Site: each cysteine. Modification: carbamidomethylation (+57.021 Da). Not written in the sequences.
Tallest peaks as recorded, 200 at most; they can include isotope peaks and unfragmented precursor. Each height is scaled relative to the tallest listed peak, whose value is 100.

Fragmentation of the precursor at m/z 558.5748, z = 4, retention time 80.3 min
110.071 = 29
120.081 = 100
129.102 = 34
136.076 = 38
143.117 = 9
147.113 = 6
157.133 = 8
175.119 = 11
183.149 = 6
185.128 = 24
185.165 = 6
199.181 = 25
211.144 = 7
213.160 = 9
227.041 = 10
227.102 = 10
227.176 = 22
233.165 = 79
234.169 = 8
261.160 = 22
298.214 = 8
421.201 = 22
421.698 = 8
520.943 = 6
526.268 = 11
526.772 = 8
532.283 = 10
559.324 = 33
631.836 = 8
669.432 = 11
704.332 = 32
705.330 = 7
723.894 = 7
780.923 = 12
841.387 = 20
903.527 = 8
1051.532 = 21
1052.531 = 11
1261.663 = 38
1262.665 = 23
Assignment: FILLALNGKPLPIHGDGSNVR
Assignment confidence: high, 90%
Formula: C102H167N29O27
Calculated monoisotopic mass: 2230.2586 Da
Cleavages seen: 9 of 20
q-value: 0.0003
Protein: UDP-glucose 4,6-dehydratase (A0A3Q7HE62)
Observed mass: 2230.270 Da
Residues the ladder does not order: F1-I2, L3-L6, G8-K9, P10-L11, P12-I13, G15-D16, G17-V20
Assignments: 120.08 is immonium F | 233.17 is a2 | 1261.66 is y12 | 704.33 is y7 | 110.07 is immonium H | 199.18 is int IL-CO | 185.13 is int LA | 1262.67 is y12 13C | 421.20 is y8^2+ | 261.16 is b2 | 227.18 is int IL | 1051.53 is y10 | 841.39 is y8 | 780.92 is y15^2+ | 175.12 is y1 | 1052.53 is y10 13C | 526.27 is y10^2+ | 532.28 is y5 | 526.77 is y10^2+ 13C | 157.13 is int LA-CO | 298.21 is int LLA | 234.17 is a2 13C | 723.89 is y14^2+ | 705.33 is y7 13C | 211.14 is int PL | 520.94 is y15^3+ | 183.15 is int PL-CO

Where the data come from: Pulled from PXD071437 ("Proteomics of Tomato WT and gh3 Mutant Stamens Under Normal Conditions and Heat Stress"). Organism of origin: Solanum lycopersicum. For digestion, trypsin was used. What were the spectra measured on? Q Exactive.